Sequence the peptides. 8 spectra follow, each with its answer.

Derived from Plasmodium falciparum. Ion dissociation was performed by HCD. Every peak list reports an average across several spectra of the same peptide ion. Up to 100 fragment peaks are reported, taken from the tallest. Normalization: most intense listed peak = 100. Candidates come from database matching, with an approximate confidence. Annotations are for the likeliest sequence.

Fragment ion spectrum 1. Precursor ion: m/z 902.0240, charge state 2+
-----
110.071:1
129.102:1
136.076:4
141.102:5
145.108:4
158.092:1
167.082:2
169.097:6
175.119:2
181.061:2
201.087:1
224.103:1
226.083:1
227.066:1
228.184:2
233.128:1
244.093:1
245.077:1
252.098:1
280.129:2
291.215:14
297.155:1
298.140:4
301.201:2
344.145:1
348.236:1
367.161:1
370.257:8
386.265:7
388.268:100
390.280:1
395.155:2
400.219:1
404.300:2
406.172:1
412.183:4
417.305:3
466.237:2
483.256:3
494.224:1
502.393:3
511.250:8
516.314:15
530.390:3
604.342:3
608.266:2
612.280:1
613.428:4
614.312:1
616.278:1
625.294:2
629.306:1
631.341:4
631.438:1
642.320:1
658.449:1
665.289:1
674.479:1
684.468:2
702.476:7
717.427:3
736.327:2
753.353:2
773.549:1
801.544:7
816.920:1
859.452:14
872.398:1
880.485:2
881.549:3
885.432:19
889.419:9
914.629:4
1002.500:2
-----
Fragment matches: 175.119 y1, 466.237 y4, 629.306 y5, 889.419 y7, 1002.500 y8, 417.305 b1, 530.390 b2, 631.438 b3, 702.476 b4, 801.544 b5, 914.629 b6, 158.092 y1-17, 612.280 y5-17, 872.398 y7-17, 613.428 b3-18, 684.468 b4-18, 502.393 a2, 674.479 a4, 773.549 a5, 136.076 imm(Y), 145.108 whole tag
Candidates, best first:
  (+144.10)-K(+144.10)ITAVIPYYGYAR | near certain, 99%
Molecular formula: C81[13C]6H135N19[15N]2O20 | Theoretical neutral mass: 1802.0334 Da | Explained intensity: 19%

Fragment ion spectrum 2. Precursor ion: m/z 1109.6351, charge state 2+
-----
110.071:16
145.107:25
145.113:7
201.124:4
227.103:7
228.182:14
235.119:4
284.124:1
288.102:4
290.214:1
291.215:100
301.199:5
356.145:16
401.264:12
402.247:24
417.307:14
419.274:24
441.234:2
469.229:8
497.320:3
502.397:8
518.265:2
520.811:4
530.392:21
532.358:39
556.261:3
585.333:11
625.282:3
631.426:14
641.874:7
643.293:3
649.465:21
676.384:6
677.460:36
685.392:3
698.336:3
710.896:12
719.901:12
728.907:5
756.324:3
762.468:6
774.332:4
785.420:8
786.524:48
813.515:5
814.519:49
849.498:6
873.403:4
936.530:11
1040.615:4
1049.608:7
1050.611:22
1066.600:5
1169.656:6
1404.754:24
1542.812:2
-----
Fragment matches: 291.215 y1, 419.274 y2, 532.358 y3, 631.426 y4, 762.468 y5, 849.498 y6, 936.530 y7, 1049.608 y8, 1404.754 y11, 417.307 b1, 530.392 b2, 677.460 b3, 814.519 b4, 1040.615 b6, 1169.656 b7, 585.333 b7^2+, 641.874 b8^2+, 685.392 b9^2+, 728.907 b10^2+, 401.264 y2-18, 402.247 y2-17, 676.384 b9-18^2+, 719.901 b10-18^2+, 785.420 b11-18^2+, 502.397 a2, 649.465 a3, 786.524 a4, 201.124 internal IS, 227.103 internal PE, 235.119 internal HP, 356.145 internal PEE, 469.229 internal PEEI, 556.261 internal PEEIS, 643.293 internal PEEISS, 110.071 imm(H), 145.107 whole tag
Candidates, best first:
  (+144.10)-K(+144.10)LFHPEEISSMVLQK(+144.10) | near certain, 99%
Molecular formula: C93[13C]9H168N23[15N]3O26S | Theoretical neutral mass: 2217.2557 Da | Explained intensity: 85%

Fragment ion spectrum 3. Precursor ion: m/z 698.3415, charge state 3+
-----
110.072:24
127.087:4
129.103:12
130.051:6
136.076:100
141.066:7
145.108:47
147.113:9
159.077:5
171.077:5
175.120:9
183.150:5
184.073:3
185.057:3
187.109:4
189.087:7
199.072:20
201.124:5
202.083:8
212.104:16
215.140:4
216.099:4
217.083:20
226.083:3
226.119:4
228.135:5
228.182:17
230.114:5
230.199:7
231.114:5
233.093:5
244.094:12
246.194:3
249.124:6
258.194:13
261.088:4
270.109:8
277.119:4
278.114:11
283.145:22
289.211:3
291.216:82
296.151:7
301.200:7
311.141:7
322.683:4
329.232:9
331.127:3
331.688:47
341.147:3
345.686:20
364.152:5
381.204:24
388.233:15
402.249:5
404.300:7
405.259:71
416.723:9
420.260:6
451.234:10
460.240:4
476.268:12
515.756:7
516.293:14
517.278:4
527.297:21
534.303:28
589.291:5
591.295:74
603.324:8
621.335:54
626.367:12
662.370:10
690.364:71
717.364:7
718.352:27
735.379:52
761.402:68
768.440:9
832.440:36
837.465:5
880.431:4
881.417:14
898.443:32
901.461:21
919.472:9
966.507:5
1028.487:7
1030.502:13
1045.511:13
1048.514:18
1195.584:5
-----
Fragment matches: 291.216 y1, 405.259 y2, 534.303 y3, 621.335 y4, 735.379 y5, 898.443 y6, 1045.511 y7, 258.194 b1, 329.232 b2, 476.268 b3, 591.295 b4, 690.364 b5, 761.402 b6, 832.440 b7, 919.472 b8, 1048.514 b9, 1195.584 b10, 388.233 y2-17, 516.293 y3-18, 517.278 y3-17, 603.324 y4-18, 717.364 y5-18, 718.352 y5-17, 880.431 y6-18, 881.417 y6-17, 1028.487 y7-17, 527.297 b4-64, 626.367 b5-64, 768.440 b7-64, 901.461 b8-18, 1030.502 b9-18, 230.199 a1, 662.370 a5, 141.066 internal AS-18, 159.077 internal AS, 184.073 internal NS-18, 189.087 internal SE-28, 199.072 internal SE-18, 202.083 internal NS, 212.104 internal AAS-18, 216.099 internal EN-28, 217.083 internal SE, 226.083 internal EN-18, 230.114 internal AAS, 244.094 internal EN, 249.124 internal EF-28, 277.119 internal EF, 278.114 internal YN, 283.145 internal FY-28, 311.141 internal FY, 331.127 internal NSE, 364.152 internal SEF, 136.076 imm(Y), 145.108 whole tag
Candidates, best first:
  (+144.10)-IAM(+15.99)DVAASEFYNSENK(+144.10) | near certain, 99%
Molecular formula: C85[13C]6H141N21[15N]2O31S | Theoretical neutral mass: 2092.0027 Da | Explained intensity: 78% | Protein match: Enolase (ENO, Q8IJN7) | Species: Plasmodium falciparum

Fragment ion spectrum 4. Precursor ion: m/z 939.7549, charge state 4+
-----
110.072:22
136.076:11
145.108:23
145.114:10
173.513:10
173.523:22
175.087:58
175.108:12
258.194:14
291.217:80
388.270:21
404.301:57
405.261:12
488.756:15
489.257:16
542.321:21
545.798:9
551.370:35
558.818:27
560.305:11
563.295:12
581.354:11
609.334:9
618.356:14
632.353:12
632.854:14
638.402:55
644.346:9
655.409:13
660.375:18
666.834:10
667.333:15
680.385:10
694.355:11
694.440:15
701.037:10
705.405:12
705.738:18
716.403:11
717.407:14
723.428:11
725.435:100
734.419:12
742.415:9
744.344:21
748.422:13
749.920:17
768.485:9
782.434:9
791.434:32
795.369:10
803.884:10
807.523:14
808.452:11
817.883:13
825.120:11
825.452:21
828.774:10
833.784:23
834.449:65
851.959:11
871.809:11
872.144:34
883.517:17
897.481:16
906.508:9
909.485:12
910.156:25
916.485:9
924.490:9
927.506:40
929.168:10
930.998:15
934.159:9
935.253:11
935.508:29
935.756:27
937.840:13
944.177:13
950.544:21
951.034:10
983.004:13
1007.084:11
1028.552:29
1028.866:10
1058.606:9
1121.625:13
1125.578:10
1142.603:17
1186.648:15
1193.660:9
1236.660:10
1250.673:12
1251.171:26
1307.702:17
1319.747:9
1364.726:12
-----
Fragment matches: 291.217 y1, 404.301 y2, 551.370 y3, 638.402 y4, 725.435 y5, 927.506 y6, 1028.552 y7, 1142.603 y8, 258.194 b1, 405.261 b2, 542.321 b3, 655.409 b4, 768.485 b5, 883.517 b6, 749.920 b10^2+, 950.544 b12^2+, 1007.084 b13^2+, 705.405 b14^3+, 748.422 b15^3+, 1186.648 b16^2+, 791.434 b16^3+, 1251.171 b17^2+, 834.449 b17^3+, 1307.702 b18^2+, 872.144 b18^3+, 1364.726 b19^2+, 910.156 b19^3+, 909.485 y6-18, 1125.578 y8-17, 563.295 y8-17^2+, 935.253 precursor-18^4+, 935.508 precursor-17^4+, 110.072 imm(H), 145.108 whole tag, 705.738 b14^3+ isotope, 935.756 precursor-17^4+ isotope, 951.034 b12^2+ isotope
Candidates, best first:
  (+144.10)-LFHLIDK(+144.10)NNDK(+144.10)EITEEELNTW(+15.99)SSFLK(+144.10) | near certain, 99%
Molecular formula: C159[13C]12H267N39[15N]4O51 | Theoretical neutral mass: 3754.9905 Da | Explained intensity: 55% | Protein match: Endoplasmic reticulum-resident calcium binding protein (ERC, Q8IIR7) | Species: Plasmodium falciparum

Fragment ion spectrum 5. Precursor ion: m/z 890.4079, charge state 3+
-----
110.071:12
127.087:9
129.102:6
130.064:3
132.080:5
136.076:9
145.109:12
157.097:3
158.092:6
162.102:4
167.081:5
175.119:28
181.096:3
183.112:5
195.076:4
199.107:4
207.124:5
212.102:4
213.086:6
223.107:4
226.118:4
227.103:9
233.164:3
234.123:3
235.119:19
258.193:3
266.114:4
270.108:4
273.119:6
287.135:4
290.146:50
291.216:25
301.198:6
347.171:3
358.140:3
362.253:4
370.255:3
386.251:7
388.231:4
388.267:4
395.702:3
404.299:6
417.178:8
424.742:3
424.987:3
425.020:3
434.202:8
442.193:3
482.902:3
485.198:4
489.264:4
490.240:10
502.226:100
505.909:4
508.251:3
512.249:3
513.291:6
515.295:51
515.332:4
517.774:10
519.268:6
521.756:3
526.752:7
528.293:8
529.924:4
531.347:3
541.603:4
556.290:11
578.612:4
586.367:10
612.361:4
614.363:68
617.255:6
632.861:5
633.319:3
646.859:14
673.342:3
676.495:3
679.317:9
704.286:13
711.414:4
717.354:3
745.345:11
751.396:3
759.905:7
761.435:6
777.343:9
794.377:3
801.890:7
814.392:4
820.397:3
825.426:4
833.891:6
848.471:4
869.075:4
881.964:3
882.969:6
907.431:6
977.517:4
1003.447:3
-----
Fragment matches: 175.119 y1, 290.146 y2, 502.226 y4, 617.255 y5, 704.286 y6, 1003.447 y8, 258.193 b1, 386.251 b2, 515.295 b3, 614.363 b4, 711.414 b5, 848.471 b6, 424.742 b6^2+, 977.517 b7, 489.264 b7^2+, 517.774 b8^2+, 777.343 b12^2+, 833.891 b13^2+, 158.092 y1-17, 273.119 y2-17, 485.198 y4-17, 586.367 a4, 869.075 precursor-64^3+, 207.124 internal PH-28, 213.086 internal DP, 235.119 internal PH, 110.071 imm(H), 145.109 whole tag
Candidates, best first:
  (+144.10)-LQEVPHEGPM(+15.99)C(+57.02)DLLWSDPDDR | near certain, 99%
Molecular formula: C111[13C]3H173N30[15N]O39S2 | Theoretical neutral mass: 2668.2019 Da | Explained intensity: 55%

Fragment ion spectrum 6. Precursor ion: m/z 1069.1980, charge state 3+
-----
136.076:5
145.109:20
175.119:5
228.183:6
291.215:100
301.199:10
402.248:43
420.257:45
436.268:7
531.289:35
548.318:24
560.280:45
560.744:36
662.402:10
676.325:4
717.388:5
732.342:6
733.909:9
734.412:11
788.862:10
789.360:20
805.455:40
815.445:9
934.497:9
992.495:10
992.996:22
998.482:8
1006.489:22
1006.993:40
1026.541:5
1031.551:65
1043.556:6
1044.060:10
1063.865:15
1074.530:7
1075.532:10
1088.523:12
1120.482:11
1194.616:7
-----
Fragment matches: 291.215 y1, 420.257 y2, 548.318 y3, 805.455 y6, 934.497 y7, 1031.551 y8, 1194.616 y9, 733.909 y10^2+, 815.445 y11^2+, 1043.556 y15^2+, 301.199 b2, 560.280 b5, 1120.482 b9, 560.744 b9^2+, 788.862 b13^2+, 1006.489 b15^2+, 402.248 y2-18, 531.289 y3-17, 436.268 internal YK(+144.10), 136.076 imm(Y), 145.109 whole tag, 734.412 y10^2+ isotope, 1006.993 b15^2+ isotope, 1044.060 y15^2+ isotope
Candidates, best first:
  (+144.10)-GVGSDRC(+57.02)EDITQNYK(+144.10)YPEGSLQEK(+144.10) | near certain, 99%
Molecular formula: C128[13C]9H217N36[15N]3O47S | Theoretical neutral mass: 3204.5723 Da | Explained intensity: 81%

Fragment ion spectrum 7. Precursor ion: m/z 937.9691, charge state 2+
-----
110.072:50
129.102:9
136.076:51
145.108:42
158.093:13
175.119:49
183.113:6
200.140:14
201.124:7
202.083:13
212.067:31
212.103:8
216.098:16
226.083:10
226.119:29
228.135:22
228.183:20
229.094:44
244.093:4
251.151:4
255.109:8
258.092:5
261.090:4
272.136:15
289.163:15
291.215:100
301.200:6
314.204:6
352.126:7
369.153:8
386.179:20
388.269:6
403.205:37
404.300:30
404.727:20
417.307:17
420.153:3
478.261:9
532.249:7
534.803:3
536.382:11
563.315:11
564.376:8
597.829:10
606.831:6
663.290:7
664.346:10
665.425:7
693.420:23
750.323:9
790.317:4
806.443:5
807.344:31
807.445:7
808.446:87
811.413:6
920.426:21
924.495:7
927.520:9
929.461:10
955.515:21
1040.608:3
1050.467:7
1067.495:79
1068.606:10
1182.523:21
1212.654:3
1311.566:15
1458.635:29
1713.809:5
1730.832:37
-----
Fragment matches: 175.119 y1, 289.163 y2, 403.205 y3, 532.249 y4, 663.290 y5, 750.323 y6, 807.344 y7, 920.426 y8, 1067.495 y9, 1182.523 y10, 1311.566 y11, 1458.635 y12, 417.307 b1, 564.376 b2, 693.420 b3, 808.446 b4, 955.515 b5, 1068.606 b6, 534.803 b6^2+, 563.315 b7^2+, 1212.654 b8, 606.831 b8^2+, 158.093 y1-17, 272.136 y2-17, 386.179 y3-17, 790.317 y7-17, 1050.467 y9-17, 597.829 b8-18^2+, 536.382 a2, 665.425 a3, 927.520 a5, 1040.608 a6, 929.461 precursor-17^2+, 216.098 internal EN-28, 226.083 internal EN-18, 229.094 internal NN, 244.093 internal EN, 261.090 internal ME, 145.108 whole tag
Candidates, best first:
  (+144.10)-K(+144.10)FEDFLGSMENNR | near certain, 99%
Molecular formula: C76[13C]6H127N21[15N]2O25S | Theoretical neutral mass: 1873.9236 Da | Explained intensity: 57%

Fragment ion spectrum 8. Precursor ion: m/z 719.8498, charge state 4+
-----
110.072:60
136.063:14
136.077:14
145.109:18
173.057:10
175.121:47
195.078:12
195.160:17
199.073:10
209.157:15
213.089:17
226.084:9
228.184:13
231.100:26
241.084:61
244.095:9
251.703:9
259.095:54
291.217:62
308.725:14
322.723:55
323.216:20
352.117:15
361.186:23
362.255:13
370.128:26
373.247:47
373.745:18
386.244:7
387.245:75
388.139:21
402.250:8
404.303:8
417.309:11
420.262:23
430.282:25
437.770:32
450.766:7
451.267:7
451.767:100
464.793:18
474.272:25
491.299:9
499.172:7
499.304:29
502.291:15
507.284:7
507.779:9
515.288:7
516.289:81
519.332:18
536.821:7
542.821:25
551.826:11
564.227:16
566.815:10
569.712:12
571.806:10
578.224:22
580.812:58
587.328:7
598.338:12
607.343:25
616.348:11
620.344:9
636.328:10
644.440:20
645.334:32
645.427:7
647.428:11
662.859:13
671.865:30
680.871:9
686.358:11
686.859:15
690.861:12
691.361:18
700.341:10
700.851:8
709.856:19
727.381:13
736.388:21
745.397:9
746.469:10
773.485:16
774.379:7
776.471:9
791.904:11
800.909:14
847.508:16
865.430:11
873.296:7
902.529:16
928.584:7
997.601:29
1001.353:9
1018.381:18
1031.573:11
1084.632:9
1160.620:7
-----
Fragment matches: 175.121 y1, 361.186 y3, 474.272 y4, 746.469 y5, 430.282 y6^2+, 417.309 b1, 209.157 b1^2+, 644.440 b3, 322.723 b3^2+, 773.485 b4, 387.245 b4^2+, 902.529 b5, 451.767 b5^2+, 1031.573 b6, 516.289 b6^2+, 1160.620 b7, 580.812 b7^2+, 645.334 b8^2+, 709.856 b9^2+, 774.379 b10^2+, 928.584 y7-98, 464.793 y7-98^2+, 551.826 y9-98^2+, 616.348 y10-98^2+, 680.871 y11-98^2+, 745.397 y12-98^2+, 507.284 b6-18^2+, 507.779 b6-17^2+, 571.806 b7-18^2+, 636.328 b8-18^2+, 700.851 b9-18^2+, 370.128 internal EEE-18, 388.139 internal EEE, 145.109 whole tag
Candidates, best first:
  (+144.10)-K(+144.10)INEEEEEEEESSS(+79.97)LK(+144.10)LGER | very likely, 85%
  (+144.10)-K(+144.10)INEEEEEEEES(+79.97)SSLK(+144.10)LGER | long shot, 5%
  (+144.10)-K(+144.10)INEEEEEEEESS(+79.97)SLK(+144.10)LGER | long shot, 5%
Molecular formula: C108[13C]9H195N29[15N]3O49P | Theoretical neutral mass: 2875.3701 Da | Explained intensity: 42%